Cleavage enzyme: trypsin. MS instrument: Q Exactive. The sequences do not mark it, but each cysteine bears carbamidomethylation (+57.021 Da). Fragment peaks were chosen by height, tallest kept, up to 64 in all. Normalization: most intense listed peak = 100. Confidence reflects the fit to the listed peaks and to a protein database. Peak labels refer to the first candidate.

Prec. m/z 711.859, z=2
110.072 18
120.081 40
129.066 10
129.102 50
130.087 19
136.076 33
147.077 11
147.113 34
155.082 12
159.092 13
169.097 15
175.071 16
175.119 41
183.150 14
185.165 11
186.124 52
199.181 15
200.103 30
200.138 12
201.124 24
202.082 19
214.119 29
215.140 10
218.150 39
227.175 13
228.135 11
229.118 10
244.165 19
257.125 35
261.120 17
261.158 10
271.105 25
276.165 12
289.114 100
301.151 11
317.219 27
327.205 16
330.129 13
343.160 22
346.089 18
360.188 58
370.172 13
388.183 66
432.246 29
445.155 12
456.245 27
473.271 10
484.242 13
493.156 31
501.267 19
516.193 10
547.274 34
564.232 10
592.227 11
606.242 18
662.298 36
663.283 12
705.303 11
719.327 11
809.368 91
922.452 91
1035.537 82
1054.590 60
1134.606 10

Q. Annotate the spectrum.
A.
* 120.081 = imm. F
* 129.102 = y1-H2O
* 130.087 = y1-NH3
* 147.077 = a2
* 147.113 = y1
* 175.071 = b2
* 186.124 = int(NV-CO)
* 199.181 = int(LL-CO)
* 200.138 = y2-H2O
* 201.124 = y2-NH3
* 202.082 = int(SN)
* 214.119 = int(NV)
* 218.150 = y2
* 227.175 = int(LL)
* 261.120 = a3
* 261.158 = int(LF)
* 271.105 = b3-H2O
* 289.114 = b3
* 301.151 = int(SNV)
* 317.219 = y3
* 327.205 = int(NVL)
* 330.129 = int(DDV)
* 346.089 = int(DDD)
* 360.188 = a4
* 370.172 = b4-H2O
* 388.183 = b4
* 432.246 = y4
* 445.155 = int(DDDV)
* 473.271 = a5
* 484.242 = b5-NH3
* 493.156 = int(FDDD)
* 501.267 = b5
* 547.274 = y5
* 662.298 = y6
* 809.368 = y7
* 922.452 = y8
* 1035.537 = y9
* 1134.606 = y10

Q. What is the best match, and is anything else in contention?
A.
1) SSNVLLFDDDVAK (prob. 99%)

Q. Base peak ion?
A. It is b3 at m/z 289.114: the first 3 residues (SSN), charge 1+.

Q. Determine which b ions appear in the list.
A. b2, b3, b4 and b5.